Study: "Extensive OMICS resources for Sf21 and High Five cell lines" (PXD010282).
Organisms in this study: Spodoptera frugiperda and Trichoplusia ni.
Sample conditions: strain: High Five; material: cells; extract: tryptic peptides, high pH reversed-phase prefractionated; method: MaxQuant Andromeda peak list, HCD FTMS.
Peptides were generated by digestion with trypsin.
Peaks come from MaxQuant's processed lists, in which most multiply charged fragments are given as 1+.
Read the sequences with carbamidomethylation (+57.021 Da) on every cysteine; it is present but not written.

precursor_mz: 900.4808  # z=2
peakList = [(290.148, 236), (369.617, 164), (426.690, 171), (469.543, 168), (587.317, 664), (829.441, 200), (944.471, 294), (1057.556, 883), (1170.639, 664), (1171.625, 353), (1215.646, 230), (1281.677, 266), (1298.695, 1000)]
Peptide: GPSFIQLIDELPSLN(deam)R, probability 85%
Mods: deamidation on N15
Molecular formula: C81H130N20O26
Precursor error: +0.3 ppm
Share of listed intensity explained: 80%
Bonds covered: 7 of 15
Precursor neutral mass: 1798.947 Da
Order taken from the database: G1-I5, E10-L11, P12-L14, N15-R16
Peak identities: 290.148: y2 +N(deam)R, 587.317: y5 +PSL, 829.441: y7 +EL, 944.471: y8 +D, 1057.556: y9 +I, 1170.639: y10 +L, 1298.695: y11 +Q, 1281.677: y11-17